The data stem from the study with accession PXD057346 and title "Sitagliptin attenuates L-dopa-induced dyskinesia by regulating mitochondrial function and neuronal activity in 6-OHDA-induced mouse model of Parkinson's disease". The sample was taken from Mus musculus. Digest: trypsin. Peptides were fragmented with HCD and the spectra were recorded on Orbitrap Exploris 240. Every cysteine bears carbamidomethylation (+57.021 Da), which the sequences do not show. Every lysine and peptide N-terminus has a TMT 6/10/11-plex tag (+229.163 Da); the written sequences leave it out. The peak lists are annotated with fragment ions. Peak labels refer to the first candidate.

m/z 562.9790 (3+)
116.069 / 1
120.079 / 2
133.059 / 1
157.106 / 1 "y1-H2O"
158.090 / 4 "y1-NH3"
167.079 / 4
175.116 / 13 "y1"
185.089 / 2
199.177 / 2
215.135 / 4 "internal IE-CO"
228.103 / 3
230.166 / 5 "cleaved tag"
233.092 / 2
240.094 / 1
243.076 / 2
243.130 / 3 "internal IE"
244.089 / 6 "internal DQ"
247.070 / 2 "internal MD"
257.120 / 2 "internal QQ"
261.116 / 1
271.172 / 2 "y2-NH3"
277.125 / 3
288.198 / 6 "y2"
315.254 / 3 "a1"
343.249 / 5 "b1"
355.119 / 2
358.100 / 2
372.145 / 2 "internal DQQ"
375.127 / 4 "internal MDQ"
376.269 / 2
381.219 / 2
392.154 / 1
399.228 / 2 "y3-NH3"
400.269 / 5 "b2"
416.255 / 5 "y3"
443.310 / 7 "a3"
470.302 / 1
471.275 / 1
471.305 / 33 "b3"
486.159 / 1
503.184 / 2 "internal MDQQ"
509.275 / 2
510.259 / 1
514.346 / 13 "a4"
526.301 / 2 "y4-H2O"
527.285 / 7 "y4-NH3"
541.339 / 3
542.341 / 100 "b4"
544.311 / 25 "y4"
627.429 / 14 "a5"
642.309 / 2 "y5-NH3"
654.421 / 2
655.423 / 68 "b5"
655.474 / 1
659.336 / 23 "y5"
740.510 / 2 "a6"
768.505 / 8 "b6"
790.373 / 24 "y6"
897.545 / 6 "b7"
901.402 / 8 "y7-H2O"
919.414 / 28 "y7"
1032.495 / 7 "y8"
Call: LGAALIEMDQQLR - 0.99
Chemical formula: C70[13C]4H128N19[15N]O22S; Monoisotopic mass: 1685.9337 Da; Protein: Diacylglycerol kinase delta (Dgkd, E9PUQ8); Species: Mus musculus; Precursor neutral mass: 1685.915 Da